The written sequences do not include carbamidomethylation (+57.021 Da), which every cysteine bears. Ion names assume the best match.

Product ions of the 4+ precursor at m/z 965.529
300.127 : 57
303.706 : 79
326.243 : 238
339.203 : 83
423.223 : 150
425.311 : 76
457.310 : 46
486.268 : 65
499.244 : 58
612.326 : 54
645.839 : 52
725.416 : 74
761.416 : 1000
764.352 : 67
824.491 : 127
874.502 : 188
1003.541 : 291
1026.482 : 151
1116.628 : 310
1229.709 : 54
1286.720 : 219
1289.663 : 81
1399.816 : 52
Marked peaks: 300.13 (internal-NQG); 326.24 (b3); 339.20 (internal-IPQ); 423.22 (y3); 425.31 (b4); 486.27 (internal-PQLF); 725.42 (b8); 761.42 (y6); 824.49 (b9); 874.50 (y7); 1003.54 (y8); 1116.63 (y9); 1229.71 (y10); 1286.72 (y11); 1289.66 (b14); 1399.82 (y12)
Proposed sequence: VILVGDGAVGSSYAFALVNQGIAQELGIIEIPQLFEK
P(correct): 90%
Modified residues: none
Intensity explained: 86%
Protein: L-lactate dehydrogenase (ldh, P26283)
Position in protein: 10-46
Protein's organism: Streptococcus mutans

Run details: Species of origin: Streptococcus mutans serotype C. Experimental condition: material: cytoplasmic membrane; medium: Terleckyj defined medium; genotype: sfp deletion. Enzyme: trypsin. The experiment used Q Exactive HF as its mass spectrometer.